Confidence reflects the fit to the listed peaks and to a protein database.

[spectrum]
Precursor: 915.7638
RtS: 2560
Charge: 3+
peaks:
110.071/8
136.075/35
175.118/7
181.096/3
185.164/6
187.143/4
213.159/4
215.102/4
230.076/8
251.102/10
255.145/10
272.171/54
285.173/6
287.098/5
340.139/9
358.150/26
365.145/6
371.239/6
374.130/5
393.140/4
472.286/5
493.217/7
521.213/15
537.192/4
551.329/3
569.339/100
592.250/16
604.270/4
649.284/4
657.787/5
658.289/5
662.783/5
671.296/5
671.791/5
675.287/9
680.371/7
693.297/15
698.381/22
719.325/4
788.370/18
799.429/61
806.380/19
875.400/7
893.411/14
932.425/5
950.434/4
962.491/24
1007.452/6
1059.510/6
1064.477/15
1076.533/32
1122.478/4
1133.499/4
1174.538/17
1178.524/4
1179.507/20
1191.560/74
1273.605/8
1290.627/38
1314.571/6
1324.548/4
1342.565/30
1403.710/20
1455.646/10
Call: GYHYATLSGGGN[+0.9840]YLVDNYTEPTVPR [98%]
PTMs: deamidation on N12; Molecular formula: C123H177N31O41; Theoretical neutral mass: 2744.2718 Da; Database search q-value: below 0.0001; Order taken from the database: G1-H3
Ions assigned: 175.118 (y(1)); 272.171 (y(2)); 371.239 (y(3)); 472.286 (y(4)); 569.339 (y(5)); 285.173 (y(5)^2); 698.381 (y(6)); 799.429 (y(7)); 962.491 (y(8)); 1076.533 (y(9)); 1191.560 (y(10)); 1290.627 (y(11)); 1403.710 (y(12)); 358.150 (b(3)); 521.213 (b(4)); 592.250 (b(5)); 693.297 (b(6)); 806.380 (b(7)); 893.411 (b(8)); 950.434 (b(9)); 1007.452 (b(10)); 1064.477 (b(11)); 1179.507 (b(12)); 1342.565 (b(13)); 671.791 (b(13)^2); 1455.646 (b(14)); 255.145 (y(2)-NH3); 551.329 (y(5)-H2O); 680.371 (y(6)-H2O); 1059.510 (y(9)-NH3); 1174.538 (y(10)-NH3); 1273.605 (y(11)-NH3); 340.139 (b(3)-H2O); 675.287 (b(6)-H2O); 788.370 (b(7)-H2O); 875.400 (b(8)-H2O); 932.425 (b(9)-H2O); 1324.548 (b(13)-H2O); 662.783 (b(13)-H2O^2); 719.325 (b(14)-H2O^2); 493.217 (a(4)); 1314.571 (a(13)); 185.164 (int LV-CO); 213.159 (int LV); 215.102 (int VD); 230.076 (int DN); 287.098 (int GGGN[+0.9840]); 393.140 (int DNY); 110.071 (Imm-H); 136.075 (Imm-Y)

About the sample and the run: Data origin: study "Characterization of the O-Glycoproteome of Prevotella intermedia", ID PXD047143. Species of origin: Prevotella intermedia ATCC 25611 = DSM 20706. Proteins were cut into peptides with trypsin. The mass spectrometer used for acquisition was Orbitrap Fusion Lumos.